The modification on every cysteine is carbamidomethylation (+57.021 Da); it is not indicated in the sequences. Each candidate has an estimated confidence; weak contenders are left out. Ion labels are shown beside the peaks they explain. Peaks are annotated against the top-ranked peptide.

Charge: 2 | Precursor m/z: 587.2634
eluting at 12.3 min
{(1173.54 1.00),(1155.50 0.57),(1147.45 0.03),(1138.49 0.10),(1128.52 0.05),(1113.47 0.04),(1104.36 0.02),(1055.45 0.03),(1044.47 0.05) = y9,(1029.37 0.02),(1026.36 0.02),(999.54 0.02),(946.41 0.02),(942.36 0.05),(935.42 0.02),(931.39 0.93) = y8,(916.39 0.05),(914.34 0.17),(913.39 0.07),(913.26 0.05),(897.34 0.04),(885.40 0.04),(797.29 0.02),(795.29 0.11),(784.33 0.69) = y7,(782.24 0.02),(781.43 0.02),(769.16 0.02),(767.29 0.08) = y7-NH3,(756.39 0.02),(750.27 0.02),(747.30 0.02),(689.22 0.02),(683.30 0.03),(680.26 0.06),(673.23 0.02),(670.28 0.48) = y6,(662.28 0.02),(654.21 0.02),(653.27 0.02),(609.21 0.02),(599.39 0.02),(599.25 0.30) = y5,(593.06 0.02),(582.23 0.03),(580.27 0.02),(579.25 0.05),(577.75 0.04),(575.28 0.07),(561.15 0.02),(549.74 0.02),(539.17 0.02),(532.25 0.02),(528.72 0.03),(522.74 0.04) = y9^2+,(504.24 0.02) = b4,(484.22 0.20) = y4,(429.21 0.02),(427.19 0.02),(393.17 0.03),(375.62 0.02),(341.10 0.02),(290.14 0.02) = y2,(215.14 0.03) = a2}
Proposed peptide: ELFNADGHDR 0.99
PTMs: none
Formula: C49H72N16O18
Monoisotopic mass: 1172.5210 Da
Error: -7.5 ppm
Bonds covered: 7 of 9
Protein: Polycystin cation channel PKD1/PKD2 domain-containing protein (PDIGIT_LOCUS4384, A0A9W4XNA8)
Location: 6-15
Neutral mass: 1172.512 Da

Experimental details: The biological material was derived from Periconia digitata. The sample: strain: Y3 (CNCM I-4278); material: mycelium. Protease: trypsin. Mass spectrometer used: timsTOF Pro.